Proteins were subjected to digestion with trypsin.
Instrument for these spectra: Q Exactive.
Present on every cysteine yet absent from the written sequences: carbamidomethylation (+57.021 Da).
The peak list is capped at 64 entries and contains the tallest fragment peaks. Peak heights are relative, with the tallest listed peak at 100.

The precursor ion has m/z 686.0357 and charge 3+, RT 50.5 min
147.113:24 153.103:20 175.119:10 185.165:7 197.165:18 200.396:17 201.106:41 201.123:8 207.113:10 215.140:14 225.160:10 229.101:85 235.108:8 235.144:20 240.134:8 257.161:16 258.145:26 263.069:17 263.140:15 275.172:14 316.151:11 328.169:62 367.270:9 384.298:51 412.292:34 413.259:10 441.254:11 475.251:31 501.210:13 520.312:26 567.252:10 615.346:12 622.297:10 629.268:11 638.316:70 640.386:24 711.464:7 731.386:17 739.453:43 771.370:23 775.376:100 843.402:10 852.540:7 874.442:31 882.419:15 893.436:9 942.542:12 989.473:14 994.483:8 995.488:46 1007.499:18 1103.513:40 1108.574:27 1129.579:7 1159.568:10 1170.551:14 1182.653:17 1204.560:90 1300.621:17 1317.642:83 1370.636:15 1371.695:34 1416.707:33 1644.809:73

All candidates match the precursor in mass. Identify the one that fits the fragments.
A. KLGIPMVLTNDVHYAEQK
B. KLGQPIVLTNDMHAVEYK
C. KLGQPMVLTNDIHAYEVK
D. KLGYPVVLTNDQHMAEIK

KLGIPMVLTNDVHYAEQK, candidate A. Matching b and y ions: 17 for A, 1 for B, 1 for C and 1 for D.

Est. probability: 99%
Marked peaks: 147.113 is y1+ | 201.106 is int(PM-CO) | 207.113 is int(YA-CO) | 215.140 is int(LT) | 225.160 is b2-NH3+ | 229.101 is int(PM) | 235.108 is int(YA) | 257.161 is y2-H2O+ | 258.145 is y2-NH3+ | 275.172 is y2+ | 328.169 is int(PMV) | 384.298 is a4+ | 412.292 is b4+ | 441.254 is int(IPMV) | 475.251 is y4+ | 501.210 is int(HYAE) | 638.316 is y5+ | 640.386 is b6+ | 711.464 is a7+ | 739.453 is b7+ | 775.376 is y6+ | 852.540 is b8+ | 874.442 is y7+ | 989.473 is y8+ | 1103.513 is y9+ | 1182.653 is b11+ | 1204.560 is y10+ | 1300.621 is y11-NH3+ | 1317.642 is y11+ | 1416.707 is y12+ | 1644.809 is y14+